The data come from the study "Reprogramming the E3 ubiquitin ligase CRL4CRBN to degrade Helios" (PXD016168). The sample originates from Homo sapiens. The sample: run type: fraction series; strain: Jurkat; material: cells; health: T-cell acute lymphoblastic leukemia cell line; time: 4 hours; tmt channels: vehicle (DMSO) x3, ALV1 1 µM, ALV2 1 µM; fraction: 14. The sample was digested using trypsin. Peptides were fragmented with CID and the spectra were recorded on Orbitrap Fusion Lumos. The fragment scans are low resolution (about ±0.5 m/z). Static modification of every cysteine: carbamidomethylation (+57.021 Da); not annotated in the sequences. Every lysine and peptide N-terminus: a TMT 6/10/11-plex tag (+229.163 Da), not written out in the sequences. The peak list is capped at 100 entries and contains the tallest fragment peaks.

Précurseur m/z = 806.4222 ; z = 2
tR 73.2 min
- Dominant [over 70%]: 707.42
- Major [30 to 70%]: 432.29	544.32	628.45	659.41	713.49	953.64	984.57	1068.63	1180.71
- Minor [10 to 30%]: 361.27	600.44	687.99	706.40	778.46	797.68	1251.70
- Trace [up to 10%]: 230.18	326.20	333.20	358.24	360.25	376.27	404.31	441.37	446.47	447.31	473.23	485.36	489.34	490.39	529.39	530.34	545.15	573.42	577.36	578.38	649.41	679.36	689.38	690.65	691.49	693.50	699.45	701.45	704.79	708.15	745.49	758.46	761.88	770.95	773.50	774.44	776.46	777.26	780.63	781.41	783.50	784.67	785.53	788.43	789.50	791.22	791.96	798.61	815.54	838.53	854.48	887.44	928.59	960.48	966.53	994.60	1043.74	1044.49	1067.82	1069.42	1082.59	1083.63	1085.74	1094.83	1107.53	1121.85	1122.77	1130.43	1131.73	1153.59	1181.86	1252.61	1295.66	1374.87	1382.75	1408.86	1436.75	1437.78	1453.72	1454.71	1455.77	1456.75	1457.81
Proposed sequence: MAPVPLDDSNRPA, 0.99
Mods: only the fixed ones
Elemental formula: C66[13C]4H115N18[15N]O22S
Bond coverage: 8 of 12
Source protein: Bcl-2-associated transcription factor 1 (BCLAF1, Q9NYF8)
Taxon: Homo sapiens
Termini: one end was not made by the enzyme
Order not shown by the fragments: P5-L6, S9-R11, P12-A13
Fragment ions:
- 326.20: y3-NH3
- 333.20: a1
- 361.27: b1
- 404.31: a2
- 432.29: b2
- 529.39: b3
- 544.32: y5
- 545.15: y5 13C
- 600.44: a4
- 628.45: b4
- 659.41: y6
- 707.42: b5-H2O
- 713.49: b11^2
- 774.44: y7
- 797.68: p-H2O^2
- 838.53: b6
- 953.64: b7
- 984.57: y9
- 1068.63: b8
- 1180.71: y11
- 1181.86: y11 13C
- 1251.70: y12
- 1408.86: b11-NH3